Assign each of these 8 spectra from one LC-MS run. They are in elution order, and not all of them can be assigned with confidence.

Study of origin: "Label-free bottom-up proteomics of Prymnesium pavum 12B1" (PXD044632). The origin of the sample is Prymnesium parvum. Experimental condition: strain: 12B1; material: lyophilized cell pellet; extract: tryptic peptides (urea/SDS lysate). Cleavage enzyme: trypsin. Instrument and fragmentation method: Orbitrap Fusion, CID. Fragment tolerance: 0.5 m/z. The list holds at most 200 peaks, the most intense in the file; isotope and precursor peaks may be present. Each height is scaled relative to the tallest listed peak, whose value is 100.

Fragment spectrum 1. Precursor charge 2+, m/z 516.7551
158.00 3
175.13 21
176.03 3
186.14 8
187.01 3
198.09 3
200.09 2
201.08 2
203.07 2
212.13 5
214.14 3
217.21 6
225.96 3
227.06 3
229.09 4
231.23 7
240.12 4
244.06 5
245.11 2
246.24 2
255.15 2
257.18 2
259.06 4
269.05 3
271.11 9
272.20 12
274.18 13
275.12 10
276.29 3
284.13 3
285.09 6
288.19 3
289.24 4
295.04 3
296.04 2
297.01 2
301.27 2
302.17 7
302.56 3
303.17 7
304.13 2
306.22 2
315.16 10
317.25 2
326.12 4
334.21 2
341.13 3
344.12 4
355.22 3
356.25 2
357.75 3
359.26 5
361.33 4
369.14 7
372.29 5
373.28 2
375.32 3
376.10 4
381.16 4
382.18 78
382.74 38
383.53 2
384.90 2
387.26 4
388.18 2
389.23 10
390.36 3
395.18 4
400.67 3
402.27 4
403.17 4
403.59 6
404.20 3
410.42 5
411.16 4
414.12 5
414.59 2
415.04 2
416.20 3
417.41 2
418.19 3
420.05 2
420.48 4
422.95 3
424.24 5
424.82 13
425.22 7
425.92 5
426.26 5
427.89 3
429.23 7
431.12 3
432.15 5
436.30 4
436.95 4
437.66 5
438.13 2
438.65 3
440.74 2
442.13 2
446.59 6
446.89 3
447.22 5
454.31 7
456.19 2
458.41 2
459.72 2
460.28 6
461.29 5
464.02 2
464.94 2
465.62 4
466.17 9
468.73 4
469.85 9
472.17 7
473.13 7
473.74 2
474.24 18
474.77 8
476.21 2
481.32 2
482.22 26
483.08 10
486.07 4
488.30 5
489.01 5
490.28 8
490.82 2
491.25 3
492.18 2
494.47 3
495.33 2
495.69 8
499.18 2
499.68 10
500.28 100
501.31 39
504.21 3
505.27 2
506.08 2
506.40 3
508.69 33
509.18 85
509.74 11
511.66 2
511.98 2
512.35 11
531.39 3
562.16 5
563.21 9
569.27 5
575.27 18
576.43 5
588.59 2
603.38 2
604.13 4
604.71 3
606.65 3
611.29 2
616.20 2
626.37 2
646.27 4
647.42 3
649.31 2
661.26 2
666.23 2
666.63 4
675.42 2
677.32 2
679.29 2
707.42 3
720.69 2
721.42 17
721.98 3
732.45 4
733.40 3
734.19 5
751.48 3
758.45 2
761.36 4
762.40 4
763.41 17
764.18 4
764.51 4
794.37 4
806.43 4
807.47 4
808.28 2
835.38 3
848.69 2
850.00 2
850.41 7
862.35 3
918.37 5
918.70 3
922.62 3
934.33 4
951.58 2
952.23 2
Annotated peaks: none
Proposed peptide: no reliable match

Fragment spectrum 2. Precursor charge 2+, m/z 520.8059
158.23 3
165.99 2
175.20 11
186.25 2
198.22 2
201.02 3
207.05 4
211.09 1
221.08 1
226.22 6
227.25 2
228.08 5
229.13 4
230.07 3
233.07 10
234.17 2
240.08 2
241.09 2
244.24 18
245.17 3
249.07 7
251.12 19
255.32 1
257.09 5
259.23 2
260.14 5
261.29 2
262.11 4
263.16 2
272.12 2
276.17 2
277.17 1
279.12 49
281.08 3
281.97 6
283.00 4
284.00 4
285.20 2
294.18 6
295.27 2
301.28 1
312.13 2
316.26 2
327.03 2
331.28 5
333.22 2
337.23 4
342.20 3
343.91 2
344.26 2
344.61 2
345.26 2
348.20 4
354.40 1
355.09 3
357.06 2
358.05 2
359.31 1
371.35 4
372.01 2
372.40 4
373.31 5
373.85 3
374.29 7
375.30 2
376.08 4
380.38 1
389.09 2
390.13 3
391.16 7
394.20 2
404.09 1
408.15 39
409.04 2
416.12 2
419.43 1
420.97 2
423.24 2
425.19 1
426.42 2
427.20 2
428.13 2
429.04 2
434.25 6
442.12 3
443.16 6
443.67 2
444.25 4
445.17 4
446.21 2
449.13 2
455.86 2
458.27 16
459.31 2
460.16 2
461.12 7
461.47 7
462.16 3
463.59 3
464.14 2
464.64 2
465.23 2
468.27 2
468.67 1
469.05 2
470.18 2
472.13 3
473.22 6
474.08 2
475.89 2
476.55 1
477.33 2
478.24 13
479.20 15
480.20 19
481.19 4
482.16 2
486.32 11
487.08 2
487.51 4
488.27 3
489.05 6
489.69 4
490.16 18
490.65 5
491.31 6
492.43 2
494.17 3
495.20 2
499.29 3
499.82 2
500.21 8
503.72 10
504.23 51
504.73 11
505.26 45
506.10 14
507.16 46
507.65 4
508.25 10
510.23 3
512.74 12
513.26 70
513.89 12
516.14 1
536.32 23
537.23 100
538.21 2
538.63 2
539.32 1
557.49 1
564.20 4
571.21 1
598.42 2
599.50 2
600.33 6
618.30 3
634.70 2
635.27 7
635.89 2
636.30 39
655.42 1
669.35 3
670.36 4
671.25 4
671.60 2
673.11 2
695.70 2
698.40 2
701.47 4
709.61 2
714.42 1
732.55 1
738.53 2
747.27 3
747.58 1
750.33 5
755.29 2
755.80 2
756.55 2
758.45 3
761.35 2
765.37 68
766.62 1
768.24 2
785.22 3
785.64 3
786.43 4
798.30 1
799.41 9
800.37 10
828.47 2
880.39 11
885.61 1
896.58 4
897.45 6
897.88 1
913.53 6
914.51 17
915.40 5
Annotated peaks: none
Proposed peptide: no reliable match

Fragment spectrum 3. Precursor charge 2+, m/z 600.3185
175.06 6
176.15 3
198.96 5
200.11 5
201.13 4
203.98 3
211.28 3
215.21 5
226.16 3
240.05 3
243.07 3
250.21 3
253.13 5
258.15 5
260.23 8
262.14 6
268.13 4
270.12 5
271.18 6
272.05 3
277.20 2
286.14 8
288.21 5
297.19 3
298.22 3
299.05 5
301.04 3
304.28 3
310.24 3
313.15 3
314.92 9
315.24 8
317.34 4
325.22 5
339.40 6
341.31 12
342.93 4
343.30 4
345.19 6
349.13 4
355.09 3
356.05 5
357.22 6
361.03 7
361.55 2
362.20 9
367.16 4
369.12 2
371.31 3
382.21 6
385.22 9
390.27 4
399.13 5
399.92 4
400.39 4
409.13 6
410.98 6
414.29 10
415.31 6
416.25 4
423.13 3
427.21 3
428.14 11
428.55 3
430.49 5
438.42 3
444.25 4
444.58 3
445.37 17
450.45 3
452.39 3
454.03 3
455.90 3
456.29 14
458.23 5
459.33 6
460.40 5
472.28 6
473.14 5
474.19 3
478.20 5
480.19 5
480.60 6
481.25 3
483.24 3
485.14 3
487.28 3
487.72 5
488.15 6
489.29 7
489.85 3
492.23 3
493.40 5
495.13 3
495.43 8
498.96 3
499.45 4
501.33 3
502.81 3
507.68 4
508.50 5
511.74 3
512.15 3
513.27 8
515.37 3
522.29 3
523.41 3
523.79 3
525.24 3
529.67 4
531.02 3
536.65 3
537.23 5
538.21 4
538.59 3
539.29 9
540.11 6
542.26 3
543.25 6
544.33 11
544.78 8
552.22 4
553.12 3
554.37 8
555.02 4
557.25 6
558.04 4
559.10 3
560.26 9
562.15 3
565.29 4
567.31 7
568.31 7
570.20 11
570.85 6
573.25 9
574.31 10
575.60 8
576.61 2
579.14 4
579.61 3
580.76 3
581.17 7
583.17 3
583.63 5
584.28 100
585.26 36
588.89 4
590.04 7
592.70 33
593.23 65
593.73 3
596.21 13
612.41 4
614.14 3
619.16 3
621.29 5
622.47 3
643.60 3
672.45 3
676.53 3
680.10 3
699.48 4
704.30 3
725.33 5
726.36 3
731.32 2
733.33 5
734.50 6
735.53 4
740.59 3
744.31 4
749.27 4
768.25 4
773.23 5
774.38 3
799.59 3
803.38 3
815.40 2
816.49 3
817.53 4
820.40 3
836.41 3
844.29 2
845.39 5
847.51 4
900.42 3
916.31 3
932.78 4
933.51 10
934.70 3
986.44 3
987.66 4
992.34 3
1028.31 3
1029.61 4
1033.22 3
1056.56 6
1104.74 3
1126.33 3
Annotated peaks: none
Proposed peptide: no peptide assigned

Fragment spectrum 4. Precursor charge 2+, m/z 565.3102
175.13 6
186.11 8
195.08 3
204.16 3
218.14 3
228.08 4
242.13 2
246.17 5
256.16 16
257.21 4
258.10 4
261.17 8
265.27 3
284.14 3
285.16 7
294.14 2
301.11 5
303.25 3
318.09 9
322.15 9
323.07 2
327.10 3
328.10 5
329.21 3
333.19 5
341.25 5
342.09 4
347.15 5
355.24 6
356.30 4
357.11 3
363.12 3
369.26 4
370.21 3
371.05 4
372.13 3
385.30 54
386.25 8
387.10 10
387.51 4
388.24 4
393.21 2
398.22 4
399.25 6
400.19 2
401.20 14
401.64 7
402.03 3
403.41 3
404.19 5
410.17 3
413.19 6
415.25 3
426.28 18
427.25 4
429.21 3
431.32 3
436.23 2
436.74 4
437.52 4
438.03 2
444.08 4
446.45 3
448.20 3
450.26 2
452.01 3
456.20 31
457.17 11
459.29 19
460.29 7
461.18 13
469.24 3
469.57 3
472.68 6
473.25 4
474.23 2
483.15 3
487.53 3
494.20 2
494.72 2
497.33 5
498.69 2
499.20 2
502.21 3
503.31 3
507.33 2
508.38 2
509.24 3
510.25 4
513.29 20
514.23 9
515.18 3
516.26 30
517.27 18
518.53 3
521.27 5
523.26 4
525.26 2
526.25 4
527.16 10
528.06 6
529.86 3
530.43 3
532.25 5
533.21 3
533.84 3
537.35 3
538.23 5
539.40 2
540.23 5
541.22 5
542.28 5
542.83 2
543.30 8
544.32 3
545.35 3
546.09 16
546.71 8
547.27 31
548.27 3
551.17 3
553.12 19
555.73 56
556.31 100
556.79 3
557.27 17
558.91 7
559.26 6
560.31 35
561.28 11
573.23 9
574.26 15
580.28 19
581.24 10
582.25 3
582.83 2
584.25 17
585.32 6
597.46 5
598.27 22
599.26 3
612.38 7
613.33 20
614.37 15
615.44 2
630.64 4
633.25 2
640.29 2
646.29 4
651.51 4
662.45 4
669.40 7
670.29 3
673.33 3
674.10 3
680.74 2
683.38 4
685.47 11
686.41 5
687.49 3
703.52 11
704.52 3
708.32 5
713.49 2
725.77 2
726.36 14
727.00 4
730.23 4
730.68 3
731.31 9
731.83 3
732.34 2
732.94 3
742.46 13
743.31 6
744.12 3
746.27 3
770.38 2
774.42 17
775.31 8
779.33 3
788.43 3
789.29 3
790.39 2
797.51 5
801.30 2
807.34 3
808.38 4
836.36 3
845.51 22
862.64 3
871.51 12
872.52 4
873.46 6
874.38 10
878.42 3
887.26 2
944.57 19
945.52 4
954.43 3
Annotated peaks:
218.14 y2 +AK
333.19 y3 +D
404.19 y4 +A
461.18 y5 +G
574.26 y6 +I
774.42 y8 +SL
845.51 y9 +A
944.57 y10 +V
186.11 b2 +GQ
285.16 b3 +V
726.36 b8
797.51 b9 +A
426.28 b5-NH3
427.25 b5-NH3+i
775.31 y8+i
945.52 y10+i
Proposed peptide: GQVASLIGADAK (prob. 0.90)
Elemental formula: C48H84N14O17
Calculated monoisotopic mass: 1128.6139 Da
Error: -7.1 ppm
From protein: cysteine desulfurase (AB1Y20_008632, A0AB34IS35)

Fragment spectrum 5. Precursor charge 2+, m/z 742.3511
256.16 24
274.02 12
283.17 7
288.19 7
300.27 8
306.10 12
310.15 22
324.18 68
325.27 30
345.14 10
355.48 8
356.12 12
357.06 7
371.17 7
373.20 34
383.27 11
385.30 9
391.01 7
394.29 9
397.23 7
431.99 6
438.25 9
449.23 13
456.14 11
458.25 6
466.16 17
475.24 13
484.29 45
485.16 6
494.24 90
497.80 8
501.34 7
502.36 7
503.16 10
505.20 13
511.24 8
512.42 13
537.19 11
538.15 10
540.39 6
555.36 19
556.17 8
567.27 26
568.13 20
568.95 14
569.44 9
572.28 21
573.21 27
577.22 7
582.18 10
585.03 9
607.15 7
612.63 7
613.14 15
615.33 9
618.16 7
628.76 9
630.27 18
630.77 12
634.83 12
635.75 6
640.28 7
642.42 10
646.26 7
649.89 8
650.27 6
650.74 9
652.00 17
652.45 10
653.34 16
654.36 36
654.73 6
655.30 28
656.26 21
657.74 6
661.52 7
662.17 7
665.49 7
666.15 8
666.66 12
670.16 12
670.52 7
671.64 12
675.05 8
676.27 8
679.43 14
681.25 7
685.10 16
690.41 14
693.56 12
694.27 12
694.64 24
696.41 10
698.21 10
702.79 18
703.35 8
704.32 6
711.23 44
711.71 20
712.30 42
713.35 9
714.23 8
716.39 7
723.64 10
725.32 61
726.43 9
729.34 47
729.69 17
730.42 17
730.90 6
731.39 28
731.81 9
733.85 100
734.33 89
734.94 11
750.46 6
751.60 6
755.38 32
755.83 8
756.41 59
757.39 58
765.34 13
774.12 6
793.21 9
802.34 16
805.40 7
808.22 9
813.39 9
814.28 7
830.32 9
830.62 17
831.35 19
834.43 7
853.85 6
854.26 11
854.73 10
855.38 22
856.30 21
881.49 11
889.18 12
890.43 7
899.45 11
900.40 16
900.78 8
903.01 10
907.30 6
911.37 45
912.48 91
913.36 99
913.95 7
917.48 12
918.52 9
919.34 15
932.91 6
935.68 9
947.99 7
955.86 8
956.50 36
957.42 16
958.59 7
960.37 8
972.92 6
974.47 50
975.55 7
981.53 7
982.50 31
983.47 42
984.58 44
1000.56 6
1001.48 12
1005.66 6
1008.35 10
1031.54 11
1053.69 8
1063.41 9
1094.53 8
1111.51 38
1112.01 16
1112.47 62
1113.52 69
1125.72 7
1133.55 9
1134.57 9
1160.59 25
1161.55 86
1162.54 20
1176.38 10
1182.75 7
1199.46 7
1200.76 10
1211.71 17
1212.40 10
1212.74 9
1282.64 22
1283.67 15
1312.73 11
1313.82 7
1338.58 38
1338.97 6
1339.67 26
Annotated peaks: none
Proposed peptide: no reliable match

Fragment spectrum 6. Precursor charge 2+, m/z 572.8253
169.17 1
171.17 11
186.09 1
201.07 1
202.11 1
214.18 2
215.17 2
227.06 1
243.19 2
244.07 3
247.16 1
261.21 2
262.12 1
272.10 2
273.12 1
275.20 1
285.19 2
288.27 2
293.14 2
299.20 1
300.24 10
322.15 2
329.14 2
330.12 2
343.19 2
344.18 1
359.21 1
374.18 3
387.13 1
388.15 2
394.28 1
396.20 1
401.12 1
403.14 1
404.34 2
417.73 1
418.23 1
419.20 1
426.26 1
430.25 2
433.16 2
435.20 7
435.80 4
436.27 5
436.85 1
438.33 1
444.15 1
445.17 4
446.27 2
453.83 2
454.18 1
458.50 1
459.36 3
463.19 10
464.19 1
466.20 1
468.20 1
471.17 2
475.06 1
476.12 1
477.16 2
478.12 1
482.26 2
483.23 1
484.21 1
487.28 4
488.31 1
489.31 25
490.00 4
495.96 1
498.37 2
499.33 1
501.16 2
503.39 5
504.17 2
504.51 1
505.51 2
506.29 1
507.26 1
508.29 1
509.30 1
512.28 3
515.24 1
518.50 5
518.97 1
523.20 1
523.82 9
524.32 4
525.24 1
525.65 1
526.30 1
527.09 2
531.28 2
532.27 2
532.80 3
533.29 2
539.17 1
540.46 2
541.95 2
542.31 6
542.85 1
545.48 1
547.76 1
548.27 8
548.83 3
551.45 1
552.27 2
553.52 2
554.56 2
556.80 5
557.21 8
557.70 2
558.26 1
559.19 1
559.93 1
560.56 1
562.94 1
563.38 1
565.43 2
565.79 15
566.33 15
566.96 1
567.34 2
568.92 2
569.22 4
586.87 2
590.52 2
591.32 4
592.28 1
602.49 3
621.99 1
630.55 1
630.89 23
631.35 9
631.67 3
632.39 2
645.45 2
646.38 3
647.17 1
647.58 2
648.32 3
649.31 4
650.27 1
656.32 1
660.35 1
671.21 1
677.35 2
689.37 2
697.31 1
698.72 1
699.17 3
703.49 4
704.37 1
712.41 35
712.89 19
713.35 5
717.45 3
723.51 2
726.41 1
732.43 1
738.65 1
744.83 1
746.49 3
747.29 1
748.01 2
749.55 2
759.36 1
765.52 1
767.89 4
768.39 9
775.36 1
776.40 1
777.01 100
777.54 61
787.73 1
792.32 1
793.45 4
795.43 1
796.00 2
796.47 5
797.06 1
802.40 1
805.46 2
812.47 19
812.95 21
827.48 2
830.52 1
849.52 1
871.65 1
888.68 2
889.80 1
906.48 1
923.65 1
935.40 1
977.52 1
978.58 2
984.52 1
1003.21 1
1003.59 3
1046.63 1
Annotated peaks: none
Proposed peptide: none found

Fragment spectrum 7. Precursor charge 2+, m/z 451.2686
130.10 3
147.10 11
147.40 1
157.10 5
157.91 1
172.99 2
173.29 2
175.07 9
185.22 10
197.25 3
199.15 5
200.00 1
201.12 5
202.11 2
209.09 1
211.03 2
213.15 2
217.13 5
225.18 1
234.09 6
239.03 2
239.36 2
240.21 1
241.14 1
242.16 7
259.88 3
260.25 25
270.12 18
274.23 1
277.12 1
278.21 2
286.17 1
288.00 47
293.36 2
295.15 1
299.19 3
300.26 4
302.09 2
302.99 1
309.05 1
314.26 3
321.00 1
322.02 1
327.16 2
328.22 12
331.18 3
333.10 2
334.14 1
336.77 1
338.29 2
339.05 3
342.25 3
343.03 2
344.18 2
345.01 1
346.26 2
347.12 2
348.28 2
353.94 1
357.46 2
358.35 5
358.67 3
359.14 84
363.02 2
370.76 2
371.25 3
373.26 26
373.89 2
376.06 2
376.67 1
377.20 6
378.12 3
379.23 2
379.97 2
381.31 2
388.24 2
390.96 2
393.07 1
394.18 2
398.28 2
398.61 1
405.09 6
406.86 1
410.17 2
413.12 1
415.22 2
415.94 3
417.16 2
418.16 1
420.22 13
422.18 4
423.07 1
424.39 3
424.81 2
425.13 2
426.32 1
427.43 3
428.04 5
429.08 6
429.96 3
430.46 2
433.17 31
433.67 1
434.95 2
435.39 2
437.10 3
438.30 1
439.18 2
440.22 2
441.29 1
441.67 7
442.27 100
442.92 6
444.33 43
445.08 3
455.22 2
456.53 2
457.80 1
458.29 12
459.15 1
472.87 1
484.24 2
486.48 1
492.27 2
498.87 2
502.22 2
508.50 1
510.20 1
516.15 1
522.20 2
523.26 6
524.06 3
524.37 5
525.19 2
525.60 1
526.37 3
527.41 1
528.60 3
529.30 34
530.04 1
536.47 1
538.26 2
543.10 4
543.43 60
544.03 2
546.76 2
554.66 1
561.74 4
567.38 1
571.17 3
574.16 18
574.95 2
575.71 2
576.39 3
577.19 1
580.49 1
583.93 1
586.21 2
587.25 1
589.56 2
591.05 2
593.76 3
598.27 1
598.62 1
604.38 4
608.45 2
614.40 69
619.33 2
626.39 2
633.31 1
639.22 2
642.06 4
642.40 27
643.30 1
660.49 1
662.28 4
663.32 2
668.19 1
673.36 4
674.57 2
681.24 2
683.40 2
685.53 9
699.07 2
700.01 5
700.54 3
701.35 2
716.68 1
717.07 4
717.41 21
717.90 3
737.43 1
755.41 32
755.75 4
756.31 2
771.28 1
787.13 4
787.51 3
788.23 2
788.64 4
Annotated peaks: none
Proposed peptide: none found

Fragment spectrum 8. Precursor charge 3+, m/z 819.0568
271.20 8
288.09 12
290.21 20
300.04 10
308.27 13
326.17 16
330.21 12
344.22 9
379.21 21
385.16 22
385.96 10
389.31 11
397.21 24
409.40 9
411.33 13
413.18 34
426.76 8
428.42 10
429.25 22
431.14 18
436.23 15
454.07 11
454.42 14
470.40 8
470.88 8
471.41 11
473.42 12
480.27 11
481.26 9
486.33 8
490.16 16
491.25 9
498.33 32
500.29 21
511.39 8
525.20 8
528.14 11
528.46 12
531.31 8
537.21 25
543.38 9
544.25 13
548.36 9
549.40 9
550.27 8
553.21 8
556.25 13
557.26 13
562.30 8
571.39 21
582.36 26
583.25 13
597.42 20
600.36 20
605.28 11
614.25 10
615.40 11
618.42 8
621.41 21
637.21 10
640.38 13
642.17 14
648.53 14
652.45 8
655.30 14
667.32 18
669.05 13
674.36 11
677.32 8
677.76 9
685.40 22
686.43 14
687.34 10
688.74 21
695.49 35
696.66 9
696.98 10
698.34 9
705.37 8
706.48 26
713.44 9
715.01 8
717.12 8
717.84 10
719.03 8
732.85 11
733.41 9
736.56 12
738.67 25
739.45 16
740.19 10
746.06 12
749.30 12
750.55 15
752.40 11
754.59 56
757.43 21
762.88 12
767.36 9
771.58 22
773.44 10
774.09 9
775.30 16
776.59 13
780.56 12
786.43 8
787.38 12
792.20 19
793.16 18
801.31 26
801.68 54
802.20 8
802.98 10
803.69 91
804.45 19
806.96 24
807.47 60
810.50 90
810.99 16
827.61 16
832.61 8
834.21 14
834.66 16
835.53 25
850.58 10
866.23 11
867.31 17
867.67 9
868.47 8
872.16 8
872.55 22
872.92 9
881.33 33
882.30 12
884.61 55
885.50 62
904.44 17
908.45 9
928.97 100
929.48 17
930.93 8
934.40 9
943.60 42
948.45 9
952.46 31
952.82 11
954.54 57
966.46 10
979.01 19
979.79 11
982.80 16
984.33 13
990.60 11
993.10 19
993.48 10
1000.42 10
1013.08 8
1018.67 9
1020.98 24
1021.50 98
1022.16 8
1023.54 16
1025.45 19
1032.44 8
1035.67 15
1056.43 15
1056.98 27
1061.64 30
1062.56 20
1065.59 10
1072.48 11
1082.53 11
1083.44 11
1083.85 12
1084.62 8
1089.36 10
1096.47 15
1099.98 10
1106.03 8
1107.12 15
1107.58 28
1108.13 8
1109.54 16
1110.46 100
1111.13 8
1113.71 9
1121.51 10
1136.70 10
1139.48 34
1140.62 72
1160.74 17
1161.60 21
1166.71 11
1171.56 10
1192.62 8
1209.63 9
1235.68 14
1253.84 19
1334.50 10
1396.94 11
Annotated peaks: none
Proposed peptide: none found